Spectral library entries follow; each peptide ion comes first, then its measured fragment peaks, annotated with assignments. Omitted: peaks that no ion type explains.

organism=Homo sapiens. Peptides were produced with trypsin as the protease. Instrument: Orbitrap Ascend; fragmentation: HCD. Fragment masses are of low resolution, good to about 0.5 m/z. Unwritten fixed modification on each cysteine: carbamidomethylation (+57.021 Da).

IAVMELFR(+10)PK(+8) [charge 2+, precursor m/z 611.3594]
155.1 = 9 y1
157.1 = 21 a2
167.1 = 7 b2-H2O
185.1 = 52 b2
252.0 = 12 y2
284.1 = 22 b3
418.3 = 10 y3
469.8 = 25 y7++
510.3 = 7 y8-H2O++
519.3 = 18 y8++
526.3 = 7 b5-H2O
554.8 = 23 y9++
565.4 = 26 y4
678.5 = 38 y5
789.5 = 8 y6-H2O
807.6 = 66 y6
920.6 = 7 y7-H2O
938.6 = 100 y7
1037.6 = 45 y8
1108.6 = 27 y9
Confidence: 99%

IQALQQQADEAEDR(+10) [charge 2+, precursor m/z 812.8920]
185.1 = 20 y1
225.1 = 16 b2-NH3
242.1 = 91 b2
285.1 = 7 a3
296.1 = 8 b3-NH3
300.2 = 18 y2
313.2 = 90 b3
398.3 = 19 a4
426.2 = 22 b4
472.2 = 16 y8++
500.3 = 16 y4
554.3 = 10 b5
591.3 = 14 y10-H2O++
611.3 = 13 y5-H2O
629.3 = 35 y5
682.3 = 8 b6
744.4 = 42 y6
747.5 = 21 y13-H2O++
815.4 = 49 y7
943.5 = 50 y8
1053.4 = 12 y9-H2O
1054.4 = 26 y9-NH3
1055.5 = 9 y9-NH3 M+1
1071.5 = 74 y9
1181.5 = 9 y10-H2O
1182.5 = 46 y10-NH3
1199.5 = 76 y10
1312.6 = 45 y11
1366.6 = 12 y12-NH3
1383.7 = 100 y12
Confidence: 99%